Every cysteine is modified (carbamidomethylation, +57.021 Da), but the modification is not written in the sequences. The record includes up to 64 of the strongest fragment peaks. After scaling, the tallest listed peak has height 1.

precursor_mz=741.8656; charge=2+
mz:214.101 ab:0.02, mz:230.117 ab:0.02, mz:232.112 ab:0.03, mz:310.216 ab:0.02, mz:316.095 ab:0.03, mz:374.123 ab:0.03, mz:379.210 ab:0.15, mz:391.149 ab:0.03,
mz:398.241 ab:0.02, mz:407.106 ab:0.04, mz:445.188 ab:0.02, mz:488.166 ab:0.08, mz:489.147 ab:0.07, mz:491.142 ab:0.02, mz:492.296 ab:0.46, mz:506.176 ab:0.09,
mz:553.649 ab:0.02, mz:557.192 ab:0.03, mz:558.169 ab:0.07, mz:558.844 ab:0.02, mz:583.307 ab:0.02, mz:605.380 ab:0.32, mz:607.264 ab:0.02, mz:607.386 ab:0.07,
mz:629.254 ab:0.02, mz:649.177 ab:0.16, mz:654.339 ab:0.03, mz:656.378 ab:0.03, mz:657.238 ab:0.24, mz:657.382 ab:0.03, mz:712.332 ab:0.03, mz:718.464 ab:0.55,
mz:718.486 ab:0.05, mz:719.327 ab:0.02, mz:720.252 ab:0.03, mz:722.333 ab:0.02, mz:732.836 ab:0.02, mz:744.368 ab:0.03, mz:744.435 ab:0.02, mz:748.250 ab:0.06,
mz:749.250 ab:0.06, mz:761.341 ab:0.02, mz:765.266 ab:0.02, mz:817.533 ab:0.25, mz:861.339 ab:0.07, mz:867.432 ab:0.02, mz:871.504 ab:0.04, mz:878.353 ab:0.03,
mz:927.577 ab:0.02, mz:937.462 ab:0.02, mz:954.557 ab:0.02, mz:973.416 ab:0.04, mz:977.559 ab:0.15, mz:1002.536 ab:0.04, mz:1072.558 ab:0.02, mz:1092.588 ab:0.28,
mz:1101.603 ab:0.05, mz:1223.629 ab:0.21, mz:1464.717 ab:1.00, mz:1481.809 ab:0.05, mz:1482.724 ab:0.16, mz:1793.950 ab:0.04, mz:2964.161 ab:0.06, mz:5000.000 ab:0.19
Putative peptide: QMMDCVLILFGR, 0.99
Modifications: only the fixed ones | Monoisotopic mass: 1481.7193 Da | Mass error: -1.8 ppm | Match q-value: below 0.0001 | Neutral mass: 1481.717 Da | Stretches of unproven order: Q1-M2, F10-R12
Marked peaks:
379.210	y3+
492.296	y4+
605.380	y5+
718.464	y6+
817.533	y7+
977.559	y8+
1092.588	y9+
1223.629	y10+
391.149	b3+
506.176	b4+
878.353	b7+
374.123	b3-NH3+
488.166	b4-H2O+
489.147	b4-NH3+
649.177	b5-NH3+
748.250	b6-NH3+
861.339	b7-NH3+
232.112	a2+
1482.724	parent+
407.106	int(MDC)

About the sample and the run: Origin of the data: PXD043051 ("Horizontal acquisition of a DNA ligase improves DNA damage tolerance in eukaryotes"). The specimen is from Adineta vaga. Sample details: material: whole animal soluble protein extract. The digestion used trypsin. Instrument used: timsTOF Pro.